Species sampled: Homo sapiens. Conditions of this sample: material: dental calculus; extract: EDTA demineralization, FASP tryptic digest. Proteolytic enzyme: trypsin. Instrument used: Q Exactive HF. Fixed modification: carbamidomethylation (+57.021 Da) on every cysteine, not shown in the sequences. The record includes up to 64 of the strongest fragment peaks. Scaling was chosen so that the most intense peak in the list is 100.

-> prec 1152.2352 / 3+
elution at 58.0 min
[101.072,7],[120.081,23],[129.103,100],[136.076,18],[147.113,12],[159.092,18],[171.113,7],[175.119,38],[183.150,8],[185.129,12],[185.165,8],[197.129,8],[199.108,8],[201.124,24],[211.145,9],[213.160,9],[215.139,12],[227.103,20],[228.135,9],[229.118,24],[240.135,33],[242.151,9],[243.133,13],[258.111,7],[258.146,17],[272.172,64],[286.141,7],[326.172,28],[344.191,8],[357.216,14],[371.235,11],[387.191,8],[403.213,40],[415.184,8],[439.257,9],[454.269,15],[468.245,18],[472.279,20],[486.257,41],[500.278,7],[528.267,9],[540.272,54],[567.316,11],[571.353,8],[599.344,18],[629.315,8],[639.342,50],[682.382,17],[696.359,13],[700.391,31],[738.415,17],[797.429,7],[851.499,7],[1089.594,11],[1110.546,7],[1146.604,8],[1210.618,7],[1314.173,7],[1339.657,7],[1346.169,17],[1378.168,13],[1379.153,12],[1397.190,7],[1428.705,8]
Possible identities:
  VEKELTPEVLQEWLDELEEM(+15.99)M(+15.99)LVVHMPR (0.85)
Intensity explained: 70%
Protein match: Antithrombin-III (SERPINC1, P01008)
Protein's organism: Homo sapiens
Residues whose order the peaks leave open: V1-E2, P7-M21
Peak annotations:
101.072 imm(Q)
159.092 imm(W)
171.113 internal TP-CO
175.119 y1
185.165 internal VL-CO
197.129 internal LT-H2O
199.108 internal TP
201.124 a2
213.160 internal VL
215.139 internal LT
227.103 internal PE
229.118 b2
240.135 internal EK-H2O
242.151 internal LQ
243.133 internal EL
258.111 internal QE
258.146 internal EK
272.172 y2
326.172 internal PEV
357.216 b3
387.191 internal EKE
403.213 y3
439.257 internal PEVL
468.245 b4-H2O
472.279 internal KELT
486.257 b4
540.272 y4
567.316 internal PEVLQ
599.344 b5
639.342 y5
682.382 b6-H2O
696.359 internal PEVLQE
700.391 b6
738.415 y6
851.499 y7
1210.618 y10-CH4SO
1339.657 y11-CH4SO
1346.169 y22-CH4SO^2+
1378.168 y22^2+
1428.705 y23^2+